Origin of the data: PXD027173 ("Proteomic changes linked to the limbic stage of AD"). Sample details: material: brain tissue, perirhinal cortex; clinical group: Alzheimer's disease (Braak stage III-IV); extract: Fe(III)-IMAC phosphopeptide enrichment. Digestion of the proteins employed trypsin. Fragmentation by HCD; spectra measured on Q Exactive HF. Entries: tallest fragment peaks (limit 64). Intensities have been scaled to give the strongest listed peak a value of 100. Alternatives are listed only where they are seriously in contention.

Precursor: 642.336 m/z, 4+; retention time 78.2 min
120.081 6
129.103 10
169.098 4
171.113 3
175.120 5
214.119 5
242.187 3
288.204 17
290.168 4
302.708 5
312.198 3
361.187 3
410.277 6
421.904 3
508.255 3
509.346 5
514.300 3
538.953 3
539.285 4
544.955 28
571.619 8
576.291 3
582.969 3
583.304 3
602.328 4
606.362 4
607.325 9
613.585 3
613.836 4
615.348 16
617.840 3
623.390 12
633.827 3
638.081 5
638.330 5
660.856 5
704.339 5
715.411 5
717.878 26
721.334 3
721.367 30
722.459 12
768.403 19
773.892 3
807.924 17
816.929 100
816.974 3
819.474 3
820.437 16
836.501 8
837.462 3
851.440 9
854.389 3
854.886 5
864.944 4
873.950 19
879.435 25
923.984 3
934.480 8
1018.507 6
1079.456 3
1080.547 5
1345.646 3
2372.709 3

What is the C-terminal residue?
Arginine, i.e. R.

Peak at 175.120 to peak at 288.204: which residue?
For a gap of 113.084, the match is leucine or isoleucine (L/I), with residue mass 113.084.

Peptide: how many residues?
Its length is 22 residues.

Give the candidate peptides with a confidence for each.
KIS(ph)VVNVNPTNIRPHSDTPEIR
P(correct): 99%

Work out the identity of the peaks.
175.120 y_1 | 288.204 y_2 | 514.300 y_4 | 615.348 y_5 | 660.856 y_11++ | 717.878 y_12++ | 768.403 y_13++ | 816.929 y_14++ | 544.955 y_14+++ | 873.950 y_15++ | 582.969 y_15+++ | 242.187 b_2 | 508.255 b_4 | 607.325 b_5 | 721.367 b_6 | 361.187 b_6++ | 820.437 b_7 | 934.480 b_8 | 807.924 y_14-H2O++ | 864.944 y_15-H2O++ | 410.277 b_4-H3PO4 | 509.346 b_5-H3PO4 | 623.390 b_6-H3PO4 | 704.339 b_6-NH3 | 312.198 b_6-H3PO4++ | 722.459 b_7-H3PO4 | 836.501 b_8-H3PO4 | 1018.507 b_18-NH3++ | 617.840 precursor-H3PO4++++ | 638.081 precursor-NH3++++ | 214.119 int(VN) | 583.304 y_15+++ M+1 | 638.330 precursor-NH3++++ M+1